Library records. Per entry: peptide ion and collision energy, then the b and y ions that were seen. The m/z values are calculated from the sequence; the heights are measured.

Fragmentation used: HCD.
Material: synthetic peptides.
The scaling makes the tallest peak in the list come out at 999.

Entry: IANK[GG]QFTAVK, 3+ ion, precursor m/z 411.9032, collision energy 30
147.11 / 999 <y1>
185.13 / 509 <b2>
246.18 / 809 <y2>
283.17 / 70 <y5²⁺>
299.17 / 100 <b3>
317.22 / 659 <y3>
418.27 / 859 <y4>
468.27 / 180 <y7²⁺>
525.29 / 110 <y8²⁺>
541.31 / 130 <b4>
560.81 / 140 <y9²⁺>
565.33 / 799 <y5>
669.37 / 150 <b5>
693.39 / 460 <y6>
935.53 / 90 <y7>

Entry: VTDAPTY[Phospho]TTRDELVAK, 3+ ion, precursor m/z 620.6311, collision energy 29
147.11 / 80 <y1>
201.12 / 230 <b2>
218.15 / 140 <y2>
316.15 / 170 <b3>
317.22 / 40 <y3>
387.19 / 70 <b4>
430.30 / 30 <y4>
559.34 / 40 <y5>
638.30 / 30 <y10²⁺>
688.83 / 50 <y11²⁺>
737.35 / 999 <y12²⁺>
772.87 / 440 <y13²⁺>
821.87 / 70 <b14²⁺>
830.38 / 799 <y14²⁺>
880.91 / 350 <y15²⁺>

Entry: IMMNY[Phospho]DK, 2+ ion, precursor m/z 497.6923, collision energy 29
147.11 / 50 <y1>
245.13 / 130 <b2>
262.14 / 20 <y2>
441.15 / 40 <y6²⁺>
505.17 / 110 <y3>
619.21 / 270 <y4>
750.25 / 999 <y5>
881.29 / 519 <y6>

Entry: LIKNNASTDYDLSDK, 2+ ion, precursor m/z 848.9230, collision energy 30
147.11 / 110 <y1>
227.18 / 120 <b2>
262.14 / 140 <y2>
349.17 / 330 <y3>
462.26 / 350 <y4>
469.31 / 400 <b4>
577.28 / 220 <y5>
583.36 / 80 <b5>
735.84 / 999 <y13²⁺>
740.35 / 320 <y6>
792.38 / 210 <y14²⁺>
855.37 / 250 <y7>
956.42 / 320 <y8>
1043.45 / 979 <y9>
1114.49 / 699 <y10>
1228.53 / 979 <y11>
1470.67 / 300 <y13>

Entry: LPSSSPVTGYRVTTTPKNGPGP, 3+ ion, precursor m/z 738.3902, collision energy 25
116.07 / 71 <y1>
173.09 / 24 <y2>
211.14 / 238 <b2>
270.14 / 71 <y3>
298.18 / 119 <b3>
327.17 / 48 <y4>
385.21 / 71 <b4>
472.24 / 262 <b5>
666.36 / 71 <y7>
668.36 / 95 <b7>
673.36 / 48 <b13²⁺>
722.88 / 71 <y14²⁺>
767.40 / 24 <y8>
773.40 / 119 <y15²⁺>
774.41 / 48 <b15²⁺>
822.94 / 48 <y16²⁺>
871.47 / 928 <y17²⁺>
886.98 / 48 <b17²⁺>
914.98 / 309 <y18²⁺>
958.50 / 309 <y19²⁺>
1002.01 / 999 <y20²⁺>
1050.54 / 190 <y21²⁺>

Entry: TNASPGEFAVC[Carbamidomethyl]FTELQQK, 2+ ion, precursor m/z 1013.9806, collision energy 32
147.11 / 100 <y1>
216.10 / 999 <b2>
275.17 / 170 <y2>
287.14 / 789 <b3>
374.17 / 290 <b4>
516.31 / 340 <y4>
528.24 / 30 <b6>
645.36 / 180 <y5>
657.28 / 50 <b7>
746.40 / 350 <y6>
804.35 / 50 <b8>
827.40 / 420 <y14²⁺>
870.92 / 50 <y15²⁺>
893.47 / 260 <y7>
974.46 / 40 <b10>
1053.50 / 869 <y8>
1152.57 / 420 <y9>
1223.61 / 380 <y10>
1370.68 / 350 <y11>
1499.72 / 50 <y12>
1556.74 / 110 <y13>
1653.79 / 500 <y14>
1740.83 / 40 <y15>

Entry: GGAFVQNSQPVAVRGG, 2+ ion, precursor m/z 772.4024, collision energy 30
186.09 / 150 <b3>
289.16 / 280 <y3>
333.16 / 360 <b4>
388.23 / 140 <y4>
432.22 / 180 <b5>
459.27 / 350 <y5>
560.28 / 70 <b6>
655.39 / 999 <y7>
783.45 / 180 <y8>
870.48 / 400 <y9>
889.42 / 60 <b9>
984.52 / 559 <y10>
1112.58 / 679 <y11>
1211.65 / 200 <y12>

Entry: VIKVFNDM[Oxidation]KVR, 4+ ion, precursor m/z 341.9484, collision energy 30
175.12 / 559 <y1>
201.64 / 70 <y3²⁺>
213.16 / 60 <b2>
274.19 / 849 <y2>
275.16 / 739 <y4²⁺>
332.68 / 130 <y5²⁺>
341.25 / 220 <b3>
342.18 / 70 <y8³⁺>
384.88 / 180 <y9³⁺>
389.70 / 390 <y6²⁺>
402.28 / 549 <y3>
422.57 / 80 <y10³⁺>
463.23 / 999 <y7²⁺>
512.77 / 969 <y8²⁺>
549.32 / 250 <y4>
576.81 / 509 <y9²⁺>
664.34 / 320 <y5>
778.39 / 599 <y6>
925.46 / 380 <y7>
1024.52 / 60 <y8>

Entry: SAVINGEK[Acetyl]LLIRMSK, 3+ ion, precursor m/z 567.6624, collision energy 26
147.11 / 50 <y1>
159.08 / 170 <b2>
234.14 / 10 <y2>
258.14 / 190 <b3>
371.23 / 10 <b4>
515.83 / 10 <y8²⁺>
521.29 / 50 <y4>
580.35 / 10 <y9²⁺>
608.86 / 230 <y10²⁺>
634.37 / 30 <y5>
665.88 / 849 <y11²⁺>
722.42 / 999 <y12²⁺>
747.45 / 40 <y6>
771.96 / 679 <y13²⁺>
807.47 / 60 <y14²⁺>
860.54 / 20 <y7>
1030.64 / 10 <y8>

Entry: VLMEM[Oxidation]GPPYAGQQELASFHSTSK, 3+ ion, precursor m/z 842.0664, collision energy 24
213.16 / 400 <b2>
344.20 / 114 <b3>
422.22 / 86 <y4>
432.71 / 29 <y8²⁺>
473.24 / 143 <b4>
559.28 / 86 <y5>
620.28 / 143 <b5>
677.30 / 171 <b6>
706.35 / 57 <y6>
710.35 / 171 <y13²⁺>
745.87 / 171 <y14²⁺>
774.35 / 86 <b7>
793.38 / 228 <y7>
827.40 / 57 <y15²⁺>
864.42 / 257 <y8>
875.92 / 143 <y16²⁺>
924.45 / 999 <y17²⁺>
952.96 / 999 <y18²⁺>
977.51 / 114 <y9>
1026.48 / 485 <y19²⁺>
1034.47 / 86 <b9>
1091.00 / 342 <y20²⁺>
1105.51 / 285 <b10>
1106.55 / 171 <y10>
1156.52 / 371 <y21²⁺>
1162.53 / 57 <b11>
1234.61 / 57 <y11>
1290.59 / 57 <b12>
1419.69 / 57 <y13>

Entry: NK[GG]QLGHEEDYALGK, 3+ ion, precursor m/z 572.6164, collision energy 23
147.11 / 50 <y1>
204.13 / 160 <y2>
317.22 / 50 <y3>
357.19 / 390 <b2>
388.26 / 40 <y4>
396.71 / 160 <b6²⁺>
461.23 / 110 <b7²⁺>
485.25 / 110 <b3>
525.75 / 50 <b8²⁺>
531.25 / 160 <y9²⁺>
551.32 / 120 <y5>
559.76 / 619 <y10²⁺>
583.27 / 150 <b9²⁺>
598.33 / 100 <b4>
616.30 / 450 <y11²⁺>
655.35 / 30 <b5>
664.80 / 70 <b10²⁺>
666.35 / 70 <y6>
680.33 / 999 <y12²⁺>
700.32 / 180 <b11²⁺>
756.86 / 80 <b12²⁺>
785.37 / 80 <b13²⁺>
792.41 / 40 <b6>
795.39 / 130 <y7>
801.40 / 519 <y13²⁺>
924.43 / 140 <y8>
1118.51 / 20 <y10>

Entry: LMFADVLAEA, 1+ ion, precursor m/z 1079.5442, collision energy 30
245.13 / 779 <b2>
290.13 / 70 <y3>
392.20 / 450 <b3>
463.24 / 280 <b4>
578.26 / 999 <b5>
677.33 / 909 <b6>
790.42 / 220 <b7>
861.45 / 90 <b8>

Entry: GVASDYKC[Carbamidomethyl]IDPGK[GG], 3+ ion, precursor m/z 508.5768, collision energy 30
131.08 / 20 <y1²⁺>
157.10 / 310 <b2>
208.12 / 60 <y3²⁺>
228.13 / 80 <b3>
261.16 / 230 <y1>
315.17 / 10 <b4>
318.18 / 200 <y2>
415.23 / 999 <y3>
441.19 / 10 <b8²⁺>
466.24 / 10 <y7²⁺>
530.26 / 100 <y4>
547.77 / 20 <y8²⁺>
605.28 / 20 <y9²⁺>
643.34 / 10 <y5>
648.80 / 20 <y10²⁺>
684.32 / 80 <y11²⁺>
803.37 / 20 <y6>
881.38 / 40 <b8>
931.47 / 30 <y7>
994.47 / 10 <b9>
1094.53 / 10 <y8>
1109.49 / 40 <b10>